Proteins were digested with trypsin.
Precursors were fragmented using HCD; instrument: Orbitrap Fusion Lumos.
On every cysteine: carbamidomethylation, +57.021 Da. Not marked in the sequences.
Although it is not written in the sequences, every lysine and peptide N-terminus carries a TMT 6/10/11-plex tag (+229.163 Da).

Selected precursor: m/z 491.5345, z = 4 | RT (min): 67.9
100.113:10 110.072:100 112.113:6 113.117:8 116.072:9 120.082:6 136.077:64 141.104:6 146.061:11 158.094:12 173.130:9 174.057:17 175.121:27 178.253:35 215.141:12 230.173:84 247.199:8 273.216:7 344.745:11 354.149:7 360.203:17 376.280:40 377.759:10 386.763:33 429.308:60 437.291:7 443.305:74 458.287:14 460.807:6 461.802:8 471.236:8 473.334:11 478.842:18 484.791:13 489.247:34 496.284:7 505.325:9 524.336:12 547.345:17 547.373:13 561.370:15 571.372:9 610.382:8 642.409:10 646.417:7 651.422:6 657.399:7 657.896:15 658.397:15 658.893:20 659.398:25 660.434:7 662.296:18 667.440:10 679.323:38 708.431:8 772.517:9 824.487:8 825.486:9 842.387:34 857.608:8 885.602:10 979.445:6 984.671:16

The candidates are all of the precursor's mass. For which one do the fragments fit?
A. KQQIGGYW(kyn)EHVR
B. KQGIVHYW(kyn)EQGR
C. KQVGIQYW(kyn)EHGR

Option: B; peptide: KQGIVHYW(kyn)EQGR.

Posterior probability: 0.90
Marked peaks: 110.072 (Imm-H), 230.173 (tag ion), 443.305 (b4^2), 136.077 (Imm-Y), 679.323 (y5), 842.387 (y6), 489.247 (y4), 386.763 (b3^2), 175.121 (y1), 662.296 (y5-NH3), 360.203 (y3), 984.671 (b5), 561.370 (b6^2), 158.094 (y1-NH3), 377.759 (b3-H2O^2), 885.602 (b4), 772.517 (b3), 471.236 (y4-H2O), 857.608 (a4), 354.149 (YW(kyn) internal), 979.445 (y7)